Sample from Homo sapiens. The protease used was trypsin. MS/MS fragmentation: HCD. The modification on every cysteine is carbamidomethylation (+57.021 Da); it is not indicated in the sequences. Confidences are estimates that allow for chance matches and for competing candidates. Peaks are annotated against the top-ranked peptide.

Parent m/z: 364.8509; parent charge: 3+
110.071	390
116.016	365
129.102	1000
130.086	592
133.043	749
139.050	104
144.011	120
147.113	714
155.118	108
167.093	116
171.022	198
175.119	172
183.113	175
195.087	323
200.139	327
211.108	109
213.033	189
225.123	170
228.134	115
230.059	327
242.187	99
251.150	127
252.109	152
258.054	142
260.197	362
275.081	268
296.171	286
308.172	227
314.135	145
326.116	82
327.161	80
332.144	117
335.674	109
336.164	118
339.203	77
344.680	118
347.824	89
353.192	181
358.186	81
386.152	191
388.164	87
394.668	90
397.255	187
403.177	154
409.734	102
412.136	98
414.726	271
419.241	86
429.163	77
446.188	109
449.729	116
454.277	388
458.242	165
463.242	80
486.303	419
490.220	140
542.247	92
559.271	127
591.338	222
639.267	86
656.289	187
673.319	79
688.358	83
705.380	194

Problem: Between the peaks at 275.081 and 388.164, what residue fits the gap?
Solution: Between the peaks lies a gap of 113.083, matching leucine or isoleucine (L/I), for which the residue mass is 113.084.

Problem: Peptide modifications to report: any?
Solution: No modification to report.

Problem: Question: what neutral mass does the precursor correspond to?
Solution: 1091.531 Da, where the mass equals 3 times (m/z − 1.00728).

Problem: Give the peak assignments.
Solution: y1 +K = 147.113 | y2 +L = 260.197 | y3 +H = 397.255 | y4 +G = 454.277 | y5 +H = 591.338 | y5^2 = 296.171 | y6 +N = 705.380 | y6^2 = 353.192 | y7^2 +L = 409.734 | b2 +CN = 275.081 | b3 +L = 388.164 | b5 +NH = 639.267 | y1-18 = 129.102 | y1-17 = 130.086 | y2-18 = 242.187 | y6-17 = 688.358 | y6-17^2 = 344.680 | y8-17^2 = 458.242 | b2-17 = 258.054 | a1 = 133.043 | internal HG-28 = 167.093 | internal HG = 195.087 | internal NL-28 = 200.139 | internal NL = 228.134 | internal HL = 251.150 | internal NH = 252.109 | internal GHL = 308.172 | internal HGH = 332.144 | internal NHGH = 446.188 | immonium H = 110.071

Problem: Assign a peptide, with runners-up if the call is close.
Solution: CNLNHGHLK
Confidence in the match: high
Also possible: none found

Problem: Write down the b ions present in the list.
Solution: b2, b3 and b5.

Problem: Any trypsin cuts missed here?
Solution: Missed sites: 0.